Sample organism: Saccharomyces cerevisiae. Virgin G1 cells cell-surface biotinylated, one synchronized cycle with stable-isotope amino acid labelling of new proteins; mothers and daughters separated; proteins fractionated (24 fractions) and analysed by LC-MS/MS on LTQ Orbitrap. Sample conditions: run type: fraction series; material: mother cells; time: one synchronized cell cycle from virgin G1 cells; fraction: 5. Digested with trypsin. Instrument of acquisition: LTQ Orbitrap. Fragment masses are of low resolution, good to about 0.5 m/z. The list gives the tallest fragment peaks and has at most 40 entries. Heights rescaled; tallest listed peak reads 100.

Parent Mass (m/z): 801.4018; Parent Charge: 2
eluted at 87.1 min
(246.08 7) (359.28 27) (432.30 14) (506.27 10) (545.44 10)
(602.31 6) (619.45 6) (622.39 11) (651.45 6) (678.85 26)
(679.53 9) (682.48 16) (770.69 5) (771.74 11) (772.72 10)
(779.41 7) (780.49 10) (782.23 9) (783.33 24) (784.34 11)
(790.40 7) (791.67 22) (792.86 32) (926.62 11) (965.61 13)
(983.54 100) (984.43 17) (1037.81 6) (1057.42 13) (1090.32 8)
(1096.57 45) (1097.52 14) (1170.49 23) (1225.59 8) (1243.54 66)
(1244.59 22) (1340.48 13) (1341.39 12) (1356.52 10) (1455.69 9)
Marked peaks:
| m/z | ion |
|---|---|
| 246.08 | b2 |
| 359.28 | b3 |
| 432.30 | y4 |
| 506.27 | b4 |
| 545.44 | y5 |
| 602.31 | b5-NH3 |
| 619.45 | b5 |
| 622.39 | y11^2 |
| 678.85 | y12^2 |
| 682.48 | y6 |
| 779.41 | y7-H2O |
| 780.49 | y7-NH3 |
| 926.62 | y8 |
| 965.61 | y9-H2O |
| 983.54 | y9 |
| 984.43 | y9 13C |
| 1057.42 | b9 |
| 1096.57 | y10 |
| 1097.52 | y10 13C |
| 1170.49 | b10 |
| 1225.59 | y11-H2O |
| 1243.54 | y11 |
| 1244.59 | y11 13C |
| 1340.48 | b12 |
| 1341.39 | b12 13C |
| 1356.52 | y12 |
| 1455.69 | b13 |
Suggested sequence: NMIFIGEDHIGIDK
Confidence: 0.99
Elemental formula: C71H112N18O22S; Precursor error: -1.8 ppm; Explained intensity: 77%; From protein: Nucleolar pre-ribosomal-associated protein 1 (URB1, P34241); Position in protein: 710-723; Observed mass: 1600.789 Da; Order not fixed by the main ion series: N1-M2, E7-D8, G11-I12